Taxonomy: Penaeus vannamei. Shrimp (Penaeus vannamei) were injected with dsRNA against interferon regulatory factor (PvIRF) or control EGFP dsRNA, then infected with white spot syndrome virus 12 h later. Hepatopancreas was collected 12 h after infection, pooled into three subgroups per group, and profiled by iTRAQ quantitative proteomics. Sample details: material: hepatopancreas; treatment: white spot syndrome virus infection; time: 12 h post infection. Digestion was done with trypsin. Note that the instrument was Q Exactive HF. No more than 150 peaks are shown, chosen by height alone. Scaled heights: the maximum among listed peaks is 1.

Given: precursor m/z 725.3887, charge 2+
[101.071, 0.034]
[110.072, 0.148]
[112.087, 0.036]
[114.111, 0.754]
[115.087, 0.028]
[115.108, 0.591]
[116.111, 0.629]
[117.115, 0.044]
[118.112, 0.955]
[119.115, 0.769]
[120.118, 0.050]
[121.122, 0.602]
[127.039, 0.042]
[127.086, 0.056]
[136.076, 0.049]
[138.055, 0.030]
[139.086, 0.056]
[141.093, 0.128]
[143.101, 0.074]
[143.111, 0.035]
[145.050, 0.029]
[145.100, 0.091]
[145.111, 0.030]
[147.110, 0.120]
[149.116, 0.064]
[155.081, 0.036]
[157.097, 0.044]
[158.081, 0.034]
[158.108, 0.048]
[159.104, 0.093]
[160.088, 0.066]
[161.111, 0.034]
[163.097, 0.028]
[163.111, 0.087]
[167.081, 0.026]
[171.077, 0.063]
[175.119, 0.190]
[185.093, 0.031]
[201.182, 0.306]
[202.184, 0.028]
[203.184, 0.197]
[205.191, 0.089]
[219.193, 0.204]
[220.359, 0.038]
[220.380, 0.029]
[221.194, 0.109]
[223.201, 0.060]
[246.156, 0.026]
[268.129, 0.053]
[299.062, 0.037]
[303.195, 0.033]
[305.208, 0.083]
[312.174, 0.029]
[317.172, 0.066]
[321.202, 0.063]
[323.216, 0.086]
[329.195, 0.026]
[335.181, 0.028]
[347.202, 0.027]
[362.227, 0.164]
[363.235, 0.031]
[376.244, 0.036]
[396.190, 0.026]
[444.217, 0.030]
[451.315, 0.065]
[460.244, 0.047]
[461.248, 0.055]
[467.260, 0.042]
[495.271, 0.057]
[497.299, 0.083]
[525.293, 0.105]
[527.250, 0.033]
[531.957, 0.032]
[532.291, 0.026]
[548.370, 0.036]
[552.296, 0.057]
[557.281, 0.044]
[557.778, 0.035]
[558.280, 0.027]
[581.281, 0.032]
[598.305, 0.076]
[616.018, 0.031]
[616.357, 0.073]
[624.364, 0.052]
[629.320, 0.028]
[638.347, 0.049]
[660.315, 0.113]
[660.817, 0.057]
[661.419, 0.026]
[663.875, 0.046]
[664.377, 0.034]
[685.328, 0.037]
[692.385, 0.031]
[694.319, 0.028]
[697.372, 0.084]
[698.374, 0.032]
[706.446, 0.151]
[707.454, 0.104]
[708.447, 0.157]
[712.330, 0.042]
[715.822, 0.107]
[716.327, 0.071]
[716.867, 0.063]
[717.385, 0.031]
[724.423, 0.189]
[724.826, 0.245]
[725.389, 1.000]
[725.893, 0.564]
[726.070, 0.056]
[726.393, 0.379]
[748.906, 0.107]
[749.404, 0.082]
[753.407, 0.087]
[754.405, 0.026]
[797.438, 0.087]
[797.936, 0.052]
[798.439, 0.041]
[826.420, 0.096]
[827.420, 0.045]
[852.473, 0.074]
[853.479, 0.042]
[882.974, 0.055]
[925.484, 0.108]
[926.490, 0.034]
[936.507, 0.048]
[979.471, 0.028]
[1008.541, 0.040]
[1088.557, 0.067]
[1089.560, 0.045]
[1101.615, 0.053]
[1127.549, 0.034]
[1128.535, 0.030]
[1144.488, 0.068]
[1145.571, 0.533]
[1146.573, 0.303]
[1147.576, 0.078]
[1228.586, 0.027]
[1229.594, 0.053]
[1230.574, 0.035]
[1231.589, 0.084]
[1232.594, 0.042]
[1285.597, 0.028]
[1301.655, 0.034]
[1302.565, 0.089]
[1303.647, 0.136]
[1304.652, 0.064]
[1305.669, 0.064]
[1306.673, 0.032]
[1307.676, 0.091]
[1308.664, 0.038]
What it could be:
  (itraq8)-GYVEVHNTAR 0.99
Modified residues: an iTRAQ 8-plex tag on the N-terminus; Precursor mass error: -3.5 ppm; Share of listed intensity explained: 53%; Backbone bonds with an ion: 9 of 9; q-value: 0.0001; Protein: Uncharacterized protein (C7M84_008705, A0A3R7PIC1); Protein positions: 80-89; Precursor neutral mass: 1448.763 Da; Residues the ladder does not order: none
Annotated peaks:
m/z 175.119: y1
m/z 246.156: y2
m/z 347.202: y3
m/z 461.248: y4
m/z 598.305: y5
m/z 697.372: y6
m/z 826.420: y7
m/z 925.484: y8
m/z 1088.557: y9
m/z 362.227: b1
m/z 525.293: b2
m/z 624.364: b3
m/z 753.407: b4
m/z 852.473: b5
m/z 495.271: b6 2+
m/z 552.296: b7 2+
m/z 638.347: b9 2+
m/z 329.195: y3-H2O
m/z 444.217: y4-NH3
m/z 581.281: y5-NH3
m/z 629.320: b9-H2O 2+
m/z 497.299: a2
m/z 716.867: parent-NH3 2+
m/z 725.389: parent 2+
m/z 110.072: imm. H
m/z 112.087: imm. R-NH3
m/z 136.076: imm. Y
m/z 114.111: reporter ion
m/z 115.108: reporter ion
m/z 116.111: reporter ion
m/z 117.115: reporter ion
m/z 118.112: reporter ion
m/z 119.115: reporter ion
m/z 120.118: reporter ion
m/z 121.122: reporter ion
m/z 698.374: y6 isotope
m/z 725.893: parent 2+ isotope
m/z 726.393: parent 2+ 2nd isotope
m/z 754.405: b4 isotope
m/z 827.420: y7 isotope
m/z 853.479: b5 isotope
m/z 926.490: y8 isotope
m/z 1089.560: y9 isotope